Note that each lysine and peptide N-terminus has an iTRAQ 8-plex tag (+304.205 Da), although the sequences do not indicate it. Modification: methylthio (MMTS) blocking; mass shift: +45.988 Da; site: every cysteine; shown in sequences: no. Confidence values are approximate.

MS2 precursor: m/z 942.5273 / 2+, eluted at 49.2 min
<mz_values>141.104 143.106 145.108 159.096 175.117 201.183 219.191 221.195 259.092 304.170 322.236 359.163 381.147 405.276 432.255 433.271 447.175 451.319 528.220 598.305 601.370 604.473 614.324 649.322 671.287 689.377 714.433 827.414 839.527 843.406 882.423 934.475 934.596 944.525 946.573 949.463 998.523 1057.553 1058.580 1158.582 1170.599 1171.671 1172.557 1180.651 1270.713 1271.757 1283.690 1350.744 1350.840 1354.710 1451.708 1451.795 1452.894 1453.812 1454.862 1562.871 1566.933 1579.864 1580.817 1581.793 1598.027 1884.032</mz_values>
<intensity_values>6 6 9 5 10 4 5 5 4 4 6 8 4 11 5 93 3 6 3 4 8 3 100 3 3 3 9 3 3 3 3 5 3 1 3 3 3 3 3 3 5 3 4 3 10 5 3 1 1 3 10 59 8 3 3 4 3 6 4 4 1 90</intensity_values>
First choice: QPAIISQLDPVNER - highly likely, 90%
Calculated mass: 1883.0419 Da | Mass error: -1.0 ppm | Matched intensity: 69% | Cleavages seen: 6 of 13 | Organism: Homo sapiens | Precursor neutral mass: 1883.040 Da | Order taken from the database: I5-D9, P10-E13
Identified fragments: y1 = 175.117, a1 = 405.276, b1 = 433.271, b3 = 601.370, y5 = 614.324, b4 = 714.433, y10 = 1170.599, b9 = 1270.713, y11 = 1283.690, b10-NH3 = 1350.744, y12 = 1354.710, y13 = 1451.795, b12-H2O = 1562.871, parent = 1884.032

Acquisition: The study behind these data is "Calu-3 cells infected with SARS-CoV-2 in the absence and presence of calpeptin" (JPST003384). Organism of origin: Homo sapiens. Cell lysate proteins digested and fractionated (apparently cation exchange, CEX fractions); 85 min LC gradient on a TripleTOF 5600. Recorded for this sample: strain: Calu-3; material: cells. Proteins were digested with trypsin. The measurements were made on TripleTOF 5600.